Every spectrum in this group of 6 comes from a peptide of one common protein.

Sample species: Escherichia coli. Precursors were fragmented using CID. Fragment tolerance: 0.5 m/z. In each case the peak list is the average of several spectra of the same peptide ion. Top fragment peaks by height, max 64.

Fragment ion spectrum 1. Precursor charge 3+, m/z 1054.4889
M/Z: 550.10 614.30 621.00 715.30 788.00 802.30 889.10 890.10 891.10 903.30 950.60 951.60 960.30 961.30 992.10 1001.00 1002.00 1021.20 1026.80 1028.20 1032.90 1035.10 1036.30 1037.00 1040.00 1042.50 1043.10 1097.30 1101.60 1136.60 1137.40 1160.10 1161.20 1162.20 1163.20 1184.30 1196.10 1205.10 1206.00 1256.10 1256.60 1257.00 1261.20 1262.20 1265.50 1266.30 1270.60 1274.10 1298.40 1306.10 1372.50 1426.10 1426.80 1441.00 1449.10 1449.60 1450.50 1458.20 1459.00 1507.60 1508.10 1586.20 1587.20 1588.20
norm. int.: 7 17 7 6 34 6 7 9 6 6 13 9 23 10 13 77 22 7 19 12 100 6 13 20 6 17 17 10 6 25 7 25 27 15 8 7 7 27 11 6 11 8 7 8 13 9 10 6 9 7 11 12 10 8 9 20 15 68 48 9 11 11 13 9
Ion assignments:
y6: 614.30
y7: 715.30
y8: 802.30
y9: 903.30
y10: 960.30
y11: 1097.30
y12: 1184.30
y13: 1298.40
y15²⁺: 788.00
y18²⁺: 950.60
y19²⁺: 1001.00
y22²⁺: 1136.60
y23²⁺: 1205.10
y24²⁺: 1270.60
y25²⁺: 1306.10
b7: 890.10
b10: 1161.20
b11: 1262.20
b18²⁺: 1032.90
b19²⁺: 1101.60
b25²⁺: 1372.50
b27²⁺: 1458.20
b28²⁺: 1508.10
y23-H2O²⁺: 1196.10
b9-H2O: 1028.20
b23-H2O²⁺: 1265.50
b27-H2O²⁺: 1449.60
b7 M+1: 891.10
y10 M+1: 961.30
b10 M+1: 1162.20
Candidate: C[+57.0215]MKMAMHGVDTPIDYLNSHGTSTPVGDVK
Certainty: firm, 99%
Other contenders: n/a

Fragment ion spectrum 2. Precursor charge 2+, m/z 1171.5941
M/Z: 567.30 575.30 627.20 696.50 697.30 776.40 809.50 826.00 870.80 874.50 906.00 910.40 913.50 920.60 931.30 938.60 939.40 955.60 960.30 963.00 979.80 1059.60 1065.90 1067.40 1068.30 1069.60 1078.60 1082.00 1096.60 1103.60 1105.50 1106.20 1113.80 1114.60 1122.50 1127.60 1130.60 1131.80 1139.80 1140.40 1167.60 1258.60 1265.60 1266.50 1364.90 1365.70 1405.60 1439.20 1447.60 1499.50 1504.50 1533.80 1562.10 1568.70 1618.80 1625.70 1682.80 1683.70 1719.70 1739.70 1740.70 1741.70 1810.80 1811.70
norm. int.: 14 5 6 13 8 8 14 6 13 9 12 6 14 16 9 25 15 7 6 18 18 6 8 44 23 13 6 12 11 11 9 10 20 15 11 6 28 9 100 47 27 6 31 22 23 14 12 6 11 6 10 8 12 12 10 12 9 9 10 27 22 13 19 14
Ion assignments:
y5: 567.30
y6: 696.50
y7: 809.50
y8: 938.60
y9: 1067.40
y11: 1265.60
y12: 1364.90
y14: 1568.70
y15: 1625.70
y16: 1682.80
y17: 1739.70
y18: 1810.80
y18²⁺: 906.00
b16: 1533.80
b11-H2O: 960.30
b12-H2O: 1059.60
b14-NH3: 1258.60
a6: 575.30
a17: 1618.80
y8 M+1: 939.40
y9 M+1: 1068.30
y11 M+1: 1266.50
y16 M+1: 1683.70
y17 M+1: 1740.70
y18 M+1: 1811.70
Candidate: DGFVIAGGGGM[+15.9949]VVVEELEHALAR
Certainty: firm, 99%
Other contenders: n/a

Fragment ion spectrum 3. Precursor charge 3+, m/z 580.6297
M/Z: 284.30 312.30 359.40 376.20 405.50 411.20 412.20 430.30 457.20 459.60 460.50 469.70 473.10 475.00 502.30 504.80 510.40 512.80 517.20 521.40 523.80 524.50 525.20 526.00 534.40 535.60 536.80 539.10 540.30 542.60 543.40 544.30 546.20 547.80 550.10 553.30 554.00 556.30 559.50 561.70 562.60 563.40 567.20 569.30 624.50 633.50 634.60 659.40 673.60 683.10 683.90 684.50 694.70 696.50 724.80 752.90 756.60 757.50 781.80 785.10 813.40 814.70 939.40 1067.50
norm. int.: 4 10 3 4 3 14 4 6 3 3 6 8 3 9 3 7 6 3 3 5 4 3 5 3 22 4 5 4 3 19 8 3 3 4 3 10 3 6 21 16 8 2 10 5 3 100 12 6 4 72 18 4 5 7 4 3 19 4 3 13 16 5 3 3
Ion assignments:
y4: 430.30
y5: 567.20
y8²⁺: 469.70
y9: 1067.50
y9²⁺: 534.40
y11²⁺: 633.50
y12²⁺: 683.10
y13²⁺: 756.60
y14²⁺: 785.10
y15²⁺: 813.40
y15³⁺: 542.60
y16³⁺: 561.70
b5: 376.20
b6: 475.00
Candidate: GGGGM[+15.9949]VVVEELEHALAR
Certainty: firm, 99%
Other contenders: n/a

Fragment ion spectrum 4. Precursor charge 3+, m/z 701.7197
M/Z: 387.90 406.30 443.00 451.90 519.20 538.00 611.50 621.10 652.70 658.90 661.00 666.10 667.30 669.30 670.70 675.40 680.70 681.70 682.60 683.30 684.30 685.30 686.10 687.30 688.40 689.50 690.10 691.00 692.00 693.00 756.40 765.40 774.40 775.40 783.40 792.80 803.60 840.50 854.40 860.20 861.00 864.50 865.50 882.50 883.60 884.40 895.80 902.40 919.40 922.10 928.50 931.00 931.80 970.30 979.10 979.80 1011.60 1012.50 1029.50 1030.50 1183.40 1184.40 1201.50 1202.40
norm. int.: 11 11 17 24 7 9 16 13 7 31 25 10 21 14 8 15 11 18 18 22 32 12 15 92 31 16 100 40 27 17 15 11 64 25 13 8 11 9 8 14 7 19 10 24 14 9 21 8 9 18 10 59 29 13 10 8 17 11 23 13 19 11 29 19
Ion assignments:
y4: 406.30
y5: 519.20
y7: 687.30
y8: 774.40
y8²⁺: 387.90
y9: 902.40
y9²⁺: 451.90
y11²⁺: 538.00
y12²⁺: 611.50
y13²⁺: 661.00
y15²⁺: 803.60
y16²⁺: 860.20
y18²⁺: 931.00
y19³⁺: 658.90
b7: 783.40
b8: 882.50
b9: 1029.50
b11: 1201.50
b15²⁺: 792.80
b18²⁺: 928.50
y7-H2O: 669.30
y8-H2O: 756.40
b7-H2O: 765.40
b16-H2O²⁺: 840.50
b18-H2O²⁺: 919.40
a8: 854.40
y7 M+1: 688.40
y8 M+1: 775.40
b8 M+1: 883.60
b9 M+1: 1030.50
b11 M+1: 1202.40
Candidate: ELAAIREVFGDKSPAISATK
Certainty: firm, 99%
Other contenders: n/a

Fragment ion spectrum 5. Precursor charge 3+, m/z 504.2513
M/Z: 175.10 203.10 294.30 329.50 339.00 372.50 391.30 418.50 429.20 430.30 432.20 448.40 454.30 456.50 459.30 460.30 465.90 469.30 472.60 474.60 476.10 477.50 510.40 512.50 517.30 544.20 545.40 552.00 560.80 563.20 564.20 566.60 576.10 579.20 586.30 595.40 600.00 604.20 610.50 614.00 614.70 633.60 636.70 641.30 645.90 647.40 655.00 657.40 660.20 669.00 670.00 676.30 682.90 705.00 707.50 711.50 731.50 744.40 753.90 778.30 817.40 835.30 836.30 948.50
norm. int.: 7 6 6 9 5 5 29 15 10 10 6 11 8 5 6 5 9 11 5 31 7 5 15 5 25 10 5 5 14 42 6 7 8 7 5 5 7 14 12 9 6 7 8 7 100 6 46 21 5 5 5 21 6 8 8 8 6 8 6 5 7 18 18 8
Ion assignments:
y3: 391.30
y5: 563.20
y6: 676.30
y7: 836.30
y8²⁺: 454.30
y13²⁺: 655.00
b2: 203.10
b6: 517.30
b7: 604.20
b9: 835.30
b10: 948.50
b10²⁺: 474.60
b11²⁺: 510.40
b12²⁺: 560.80
b14²⁺: 682.90
y12-H2O²⁺: 610.50
y13-H2O²⁺: 645.90
y14-H2O²⁺: 711.50
b10-H2O²⁺: 465.90
a2: 175.10
b9²⁺ or y7²⁺: 418.50
y5 M+1: 564.20
Candidate: AMASGVSAC[+57.0215]LATPFK
Certainty: firm, 99%
Other contenders: n/a

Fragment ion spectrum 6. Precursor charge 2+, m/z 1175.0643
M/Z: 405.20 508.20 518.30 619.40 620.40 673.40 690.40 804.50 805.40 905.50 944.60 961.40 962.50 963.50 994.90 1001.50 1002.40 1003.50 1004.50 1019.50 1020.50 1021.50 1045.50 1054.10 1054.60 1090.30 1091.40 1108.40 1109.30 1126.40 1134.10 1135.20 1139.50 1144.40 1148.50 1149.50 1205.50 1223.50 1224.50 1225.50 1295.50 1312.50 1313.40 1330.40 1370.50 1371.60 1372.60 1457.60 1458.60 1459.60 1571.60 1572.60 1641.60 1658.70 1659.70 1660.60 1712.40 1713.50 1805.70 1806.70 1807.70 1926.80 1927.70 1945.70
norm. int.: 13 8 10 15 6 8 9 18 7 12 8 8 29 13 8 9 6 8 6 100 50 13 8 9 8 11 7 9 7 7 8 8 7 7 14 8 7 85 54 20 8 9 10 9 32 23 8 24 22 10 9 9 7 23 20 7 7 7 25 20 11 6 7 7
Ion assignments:
y3: 405.20
y4: 518.30
y5: 619.40
y6: 690.40
y7: 804.50
y8: 905.50
y9: 962.50
y10: 1019.50
y12: 1223.50
y13: 1370.50
y14: 1457.60
y15: 1571.60
y16: 1658.70
y17: 1805.70
y19²⁺: 1003.50
y20²⁺: 1054.10
b10: 1126.40
b12: 1330.40
y10-H2O: 1001.50
y11-H2O: 1148.50
y12-H2O: 1205.50
b9-H2O: 961.40
b10-H2O: 1108.40
b12-H2O: 1312.50
b12-NH3: 1313.40
b19-H2O: 1926.80
y5 M+1: 620.40
y7 M+1: 805.40
y9 M+1: 963.50
y10 M+1: 1020.50
b10-H2O M+1: 1109.30
y11-H2O M+1: 1149.50
y12 M+1: 1224.50
y13 M+1: 1371.60
y14 M+1: 1458.60
y15 M+1: 1572.60
y17 M+1: 1806.70
Candidate: ELTTVM[+15.9949]SNSFGFGGTNATLVMR
Certainty: firm, 99%
Other contenders: n/a

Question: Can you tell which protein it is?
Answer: 3-oxoacyl-[acyl-carrier-protein] synthase 1 (fabB, P0A953).

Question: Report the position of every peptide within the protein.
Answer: AMASGVSACLATPFK (137-151), DGFVIAGGGGMVVVEELEHALAR (227-249), GGGGMVVVEELEHALAR (233-249), CMKMAMHGVDTPIDYLNSHGTSTPVGDVK (280-308), ELAAIREVFGDKSPAISATK (309-328), ELTTVMSNSFGFGGTNATLVMR (381-402).

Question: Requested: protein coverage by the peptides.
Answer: Together they cover 109 out of 406 residues (27%).